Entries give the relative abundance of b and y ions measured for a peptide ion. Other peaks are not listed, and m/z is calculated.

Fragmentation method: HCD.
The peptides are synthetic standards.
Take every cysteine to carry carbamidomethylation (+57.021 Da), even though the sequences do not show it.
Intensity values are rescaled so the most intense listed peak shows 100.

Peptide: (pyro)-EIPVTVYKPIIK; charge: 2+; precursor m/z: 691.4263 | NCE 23
579.368=100 [y10++]|761.492=35 [y6]|961.608=19 [y8]|481.308=16 [y8++]|860.560=15 [y7]|
470.334=11 [y4]|522.292=9 [b5]|147.113=8 [y1]|322.176=8 [b3]|598.429=8 [y5]|
260.197=5 [y2]|421.245=5 [b4]|621.361=5 [b6]|1122.656=4 [b10]|1060.677=3 [y9]|
1235.740=3 [b11]|505.289=2 [b9++]|784.424=2 [b7]|1157.729=2 [y10]|430.784=1 [y7++]

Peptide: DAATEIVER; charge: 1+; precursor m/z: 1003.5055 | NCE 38
175.119=100 [y1]|888.479=71 [y8]|488.199=52 [b5]|258.108=50 [b3]|187.071=45 [b2]|
516.314=43 [y4]|359.156=36 [b4]|304.162=15 [y2]|601.283=15 [b6]|403.230=14 [y3]|
645.357=7 [y5]|817.441=5 [y7]|746.404=4 [y6]|700.351=3 [b7]

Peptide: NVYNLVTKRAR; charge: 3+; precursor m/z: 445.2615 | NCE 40
560.833=100 [y9++]|479.301=45 [y8++]|175.119=32 [y1]|422.280=19 [y7++]|365.738=12 [y6++]|
214.119=10 [b2]|631.400=9 [y5]|246.156=7 [y2]|316.204=6 [y5++]|610.367=6 [y10++]|
730.468=5 [y6]|530.352=3 [y4]|265.680=2 [y4++]|377.182=2 [b3]|843.552=2 [y7]

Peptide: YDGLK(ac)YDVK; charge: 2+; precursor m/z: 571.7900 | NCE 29
864.483=100 [y7]|694.377=66 [y5]|979.509=60 [y8]|279.098=42 [b2]|246.181=36 [y2]|
524.271=35 [y4]|336.119=30 [b3]|147.113=18 [y1]|449.203=18 [b4]|361.208=13 [y3]|
807.461=12 [y6]|619.309=8 [b5]|432.745=7 [y7++]|347.692=3 [y5++]|897.399=3 [b7]

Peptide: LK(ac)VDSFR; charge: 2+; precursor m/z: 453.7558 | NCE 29
623.315=100 [y5]|284.197=31 [b2]|524.246=28 [y4]|793.420=28 [y6]|409.219=22 [y3]|
397.214=12 [y6++]|175.119=7 [y1]|322.187=1 [y2]

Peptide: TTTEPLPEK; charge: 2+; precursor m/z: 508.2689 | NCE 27
813.435=100 [y7]|583.345=77 [y5]|203.103=50 [b2]|373.208=42 [y3]|712.388=18 [y6]|
147.113=6 [y1]|914.483=6 [y8]|407.221=4 [y7++]|433.193=4 [b4]|486.292=4 [y4]|
276.155=3 [y2]|292.176=3 [y5++]|457.745=3 [y8++]|643.330=2 [b6]

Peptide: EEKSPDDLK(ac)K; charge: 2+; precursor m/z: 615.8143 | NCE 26
757.409=100 [y6]|844.441=74 [y7]|486.772=49 [y8++]|147.113=22 [y1]|430.302=19 [y3]|
474.219=19 [b4]|551.293=18 [y9++]|317.218=14 [y2]|545.329=13 [y4]|387.187=12 [b3]|
972.536=12 [y8]|1084.516=9 [b9]|259.092=8 [b2]|686.299=6 [b6]|801.326=6 [b7]|
660.356=5 [y5]|914.410=4 [b8]|422.724=2 [y7++]